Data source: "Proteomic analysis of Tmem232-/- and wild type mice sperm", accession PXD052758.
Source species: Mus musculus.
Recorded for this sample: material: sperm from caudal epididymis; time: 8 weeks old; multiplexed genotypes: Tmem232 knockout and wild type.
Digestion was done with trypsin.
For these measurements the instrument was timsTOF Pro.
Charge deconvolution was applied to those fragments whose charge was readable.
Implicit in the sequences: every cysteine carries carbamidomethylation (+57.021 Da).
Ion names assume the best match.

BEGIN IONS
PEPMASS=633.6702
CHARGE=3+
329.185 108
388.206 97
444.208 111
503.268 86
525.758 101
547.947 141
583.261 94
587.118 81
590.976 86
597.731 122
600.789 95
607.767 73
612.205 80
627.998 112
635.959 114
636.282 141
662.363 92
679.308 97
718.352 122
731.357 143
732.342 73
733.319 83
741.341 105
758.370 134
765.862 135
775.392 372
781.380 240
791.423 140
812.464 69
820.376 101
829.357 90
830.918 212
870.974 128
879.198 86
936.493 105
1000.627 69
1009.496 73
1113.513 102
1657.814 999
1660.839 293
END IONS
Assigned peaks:
y6: 775.392
y8: 1009.496
y12++: 731.357
y14: 1657.814
y6-NH3: 758.370
parent-NH3+++: 627.998
Plausible peptides:
  KLPVGFTFSFPCRQSK | 90%
PTMs: only the fixed ones | Precursor mass error: +0.8 ppm | Taxon: Mus musculus | Observed mass: 1897.989 Da | Order taken from the database: K1-L2, P3-V4, G5-F8, S9-F10, P11-K16